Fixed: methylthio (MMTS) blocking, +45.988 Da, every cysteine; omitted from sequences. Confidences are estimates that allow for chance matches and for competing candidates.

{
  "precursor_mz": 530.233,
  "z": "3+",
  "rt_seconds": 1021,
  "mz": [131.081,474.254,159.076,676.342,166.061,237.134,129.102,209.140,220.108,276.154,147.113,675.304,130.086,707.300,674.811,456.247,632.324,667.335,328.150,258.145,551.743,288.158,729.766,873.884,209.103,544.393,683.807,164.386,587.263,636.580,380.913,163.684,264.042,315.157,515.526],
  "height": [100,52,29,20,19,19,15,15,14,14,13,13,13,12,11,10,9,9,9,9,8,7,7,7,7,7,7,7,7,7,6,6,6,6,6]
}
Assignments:
147.113 → y(1)
276.154 → y(2)
474.254 → y(4)
632.324 → y(6)
551.743 → y(10)²⁺
587.263 → y(11)²⁺
159.076 → b(2)
129.102 → y(1)-H2O
130.086 → y(1)-NH3
258.145 → y(2)-H2O
456.247 → y(4)-H2O
707.300 → y(13)-NH3²⁺
131.081 → a(2)
209.103 → int. AH
328.150 → int. PTE
First choice: SAQEAHDAM(ox)SAPTEK (99%)
Mods: oxidation on M9 | Elemental formula: C63H101N19O27S | Calculated mass: 1587.6835 Da | Bonds covered: 7 of 14 | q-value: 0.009 | Observed mass: 1587.677 Da

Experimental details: The sample under study is from Marchantia polymorpha. The proteins were cleaved with trypsin. Acquired on Orbitrap Exploris 480 with HCD.